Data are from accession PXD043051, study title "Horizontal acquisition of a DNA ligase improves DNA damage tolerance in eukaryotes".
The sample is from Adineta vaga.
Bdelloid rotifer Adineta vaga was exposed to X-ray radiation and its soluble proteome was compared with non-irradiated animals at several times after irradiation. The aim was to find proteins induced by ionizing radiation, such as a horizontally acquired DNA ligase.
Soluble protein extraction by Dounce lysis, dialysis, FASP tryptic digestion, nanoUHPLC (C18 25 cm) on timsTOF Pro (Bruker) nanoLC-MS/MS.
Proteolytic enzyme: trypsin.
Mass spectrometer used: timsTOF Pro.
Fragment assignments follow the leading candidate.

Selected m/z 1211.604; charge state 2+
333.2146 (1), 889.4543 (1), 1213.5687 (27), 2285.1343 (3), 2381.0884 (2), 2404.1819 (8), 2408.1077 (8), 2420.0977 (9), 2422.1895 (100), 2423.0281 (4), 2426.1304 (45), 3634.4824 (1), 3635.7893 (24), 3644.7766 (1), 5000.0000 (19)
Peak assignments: y(3) = 333.2146, y(20) = 2285.1343, b(8) = 889.4543, prec = 2422.1895
Putative peptide: HPQVEQAVLC[+57.0215]EIDQDVIDVSK
Match confidence: 60%
Neutral mass: 2421.193 Da